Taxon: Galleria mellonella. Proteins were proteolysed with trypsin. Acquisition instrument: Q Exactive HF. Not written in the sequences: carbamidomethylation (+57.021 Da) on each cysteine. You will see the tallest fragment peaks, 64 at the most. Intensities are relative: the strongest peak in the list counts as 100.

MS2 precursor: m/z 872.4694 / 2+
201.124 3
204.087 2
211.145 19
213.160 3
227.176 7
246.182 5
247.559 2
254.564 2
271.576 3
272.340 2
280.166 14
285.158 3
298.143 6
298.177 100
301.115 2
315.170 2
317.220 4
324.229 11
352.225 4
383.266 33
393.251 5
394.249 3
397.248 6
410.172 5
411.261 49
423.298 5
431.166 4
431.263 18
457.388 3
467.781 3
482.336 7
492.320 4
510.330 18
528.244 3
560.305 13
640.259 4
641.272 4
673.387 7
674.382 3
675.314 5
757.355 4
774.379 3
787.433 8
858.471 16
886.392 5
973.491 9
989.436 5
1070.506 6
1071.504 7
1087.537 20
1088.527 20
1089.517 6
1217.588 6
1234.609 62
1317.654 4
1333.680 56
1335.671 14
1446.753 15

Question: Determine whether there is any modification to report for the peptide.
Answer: No, none.

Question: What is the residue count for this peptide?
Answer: It contains 16 residues.

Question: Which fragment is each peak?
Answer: 246.182 y2 +VK, 317.220 y3 +A, 431.263 y4 +N, 560.305 y5 +E, 673.387 y6 +L, 787.433 y7 +N, 858.471 y8 +A, 973.491 y9 +D, 1087.537 y10 +N, 1234.609 y11 +F, 1333.680 y12 +V, 1446.753 y13 +I, 298.177 b3 +SPL, 411.261 b4 +I, 510.330 b5 +V, 1070.506 y10-NH3, 1217.588 y11-NH3, 280.166 b3-H2O, 393.251 b4-H2O, 492.320 b5-H2O, 383.266 a4, 482.336 a5, 211.145 int PL, 213.160 int IV, 227.176 int LI, 285.158 int NAV, 301.115 int NDA, 324.229 int PLI, 423.298 int PLIV, 1071.504 y10-NH3 13C

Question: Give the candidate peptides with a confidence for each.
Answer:
1. SPLIVFNDANLENAVK | 0.99

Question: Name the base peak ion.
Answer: The ion observed at m/z 298.177 is b3. It represents the first 3 residues (SPL), charge 1+.